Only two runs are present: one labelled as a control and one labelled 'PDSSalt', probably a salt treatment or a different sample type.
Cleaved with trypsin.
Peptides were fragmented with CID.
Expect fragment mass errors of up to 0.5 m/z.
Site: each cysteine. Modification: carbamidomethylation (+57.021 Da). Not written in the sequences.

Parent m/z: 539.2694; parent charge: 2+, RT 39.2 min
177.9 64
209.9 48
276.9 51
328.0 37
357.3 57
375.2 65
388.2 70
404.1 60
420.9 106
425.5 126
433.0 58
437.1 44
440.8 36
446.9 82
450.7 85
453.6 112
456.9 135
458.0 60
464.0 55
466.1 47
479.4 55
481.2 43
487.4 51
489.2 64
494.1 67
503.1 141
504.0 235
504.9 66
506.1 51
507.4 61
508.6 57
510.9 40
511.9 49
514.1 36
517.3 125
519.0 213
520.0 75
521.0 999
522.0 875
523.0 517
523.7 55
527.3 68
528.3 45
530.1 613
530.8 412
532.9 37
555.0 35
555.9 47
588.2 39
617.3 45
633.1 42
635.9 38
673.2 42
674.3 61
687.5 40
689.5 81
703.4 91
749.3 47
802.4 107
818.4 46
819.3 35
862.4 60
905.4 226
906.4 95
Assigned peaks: y3 at 404.1; y4 at 517.3; y5 at 703.4; y6 at 818.4; y7 at 905.4; y7^2 at 453.6; b4 at 375.2; b6 at 674.3; precursor-18^2 at 530.1; y7 iso1 at 906.4
Leading candidate: TASDWITQR [0.99]
Molecular formula: C46H72N14O16
Theoretical neutral mass: 1076.5251 Da
Mass error: -0.8 ppm
Backbone bonds with an ion: 5 of 8
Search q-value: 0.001
Measured neutral mass: 1076.524 Da